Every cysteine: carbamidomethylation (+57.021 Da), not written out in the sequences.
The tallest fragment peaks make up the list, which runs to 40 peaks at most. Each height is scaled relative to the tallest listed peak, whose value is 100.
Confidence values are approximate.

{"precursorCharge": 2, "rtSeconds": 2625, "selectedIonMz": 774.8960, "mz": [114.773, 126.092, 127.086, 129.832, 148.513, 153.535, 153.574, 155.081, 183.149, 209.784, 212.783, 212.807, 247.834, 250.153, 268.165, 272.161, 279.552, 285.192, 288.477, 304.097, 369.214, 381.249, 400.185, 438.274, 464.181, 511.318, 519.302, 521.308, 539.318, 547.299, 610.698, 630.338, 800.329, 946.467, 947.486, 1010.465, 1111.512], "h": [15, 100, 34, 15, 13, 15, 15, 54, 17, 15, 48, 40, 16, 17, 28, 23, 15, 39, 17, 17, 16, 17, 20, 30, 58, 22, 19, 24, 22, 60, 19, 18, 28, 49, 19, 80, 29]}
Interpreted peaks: 126.092 immonium K(ac)-17 | 127.086 a2 | 155.081 b2 | 250.153 b3-18 | 268.165 b3 | 369.214 internal K[Acetyl]TP | 381.249 internal PLK[Acetyl] | 438.274 b4 | 464.181 y4 | 511.318 a5 | 521.308 b5-18 | 539.318 b5 | 547.299 internal PIAAGH | 800.329 y8 | 946.467 y10-64 | 1010.465 y10 | 1111.512 y11
Assignment: GPLK[Acetyl]TPIAAGHPSM[Oxidation]N, 0.90
PTMs: acetylation on K4 and oxidation on M14
Theoretical neutral mass: 1547.7766 Da
Precursor mass error: +0.5 ppm
Matched intensity: 62%
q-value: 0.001
Protein: Isocitrate dehydrogenase [NAD] subunit alpha, mitochondrial (Idh3a, Q9D6R2)
Protein positions: 97-111
Termini: one end was not made by the enzyme

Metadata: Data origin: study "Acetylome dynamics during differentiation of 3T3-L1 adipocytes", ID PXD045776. The sample analysed here came from Mus musculus. The sample: strain: 3T3-L1; material: differentiating adipocyte cells; extract: acetyl-lysine peptide immunoaffinity enrichment. Cleaved with trypsin. Tandem mass spectra were obtained on Q Exactive HF.